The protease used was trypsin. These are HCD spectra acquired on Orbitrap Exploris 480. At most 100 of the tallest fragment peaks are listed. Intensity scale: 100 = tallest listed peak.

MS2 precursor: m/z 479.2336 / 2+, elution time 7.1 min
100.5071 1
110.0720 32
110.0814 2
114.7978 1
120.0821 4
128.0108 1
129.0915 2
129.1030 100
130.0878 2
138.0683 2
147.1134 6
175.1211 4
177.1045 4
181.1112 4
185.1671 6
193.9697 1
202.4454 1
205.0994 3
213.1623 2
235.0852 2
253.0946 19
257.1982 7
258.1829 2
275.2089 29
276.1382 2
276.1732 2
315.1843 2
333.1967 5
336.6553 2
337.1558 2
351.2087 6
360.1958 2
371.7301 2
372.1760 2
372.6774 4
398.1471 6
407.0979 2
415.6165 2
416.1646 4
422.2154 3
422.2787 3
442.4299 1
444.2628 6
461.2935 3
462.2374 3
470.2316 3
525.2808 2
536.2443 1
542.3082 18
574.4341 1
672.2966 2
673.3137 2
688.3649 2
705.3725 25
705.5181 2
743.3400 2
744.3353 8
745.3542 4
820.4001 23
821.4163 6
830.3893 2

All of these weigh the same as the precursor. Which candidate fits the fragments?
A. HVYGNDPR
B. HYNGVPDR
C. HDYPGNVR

Answer C: HDYPGNVR. b and y ions that find a matching peak: 2 for A, 2 for B and 5 for C.

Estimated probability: 0.99
Fragment ions: 110.0720 is imm H | 175.1211 is y1 | 235.0852 is b2-H2O | 253.0946 is b2 | 398.1471 is b3-H2O | 470.2316 is precursor-H2O++ | 525.2808 is y5-NH3 | 542.3082 is y5 | 705.3725 is y6 | 820.4001 is y7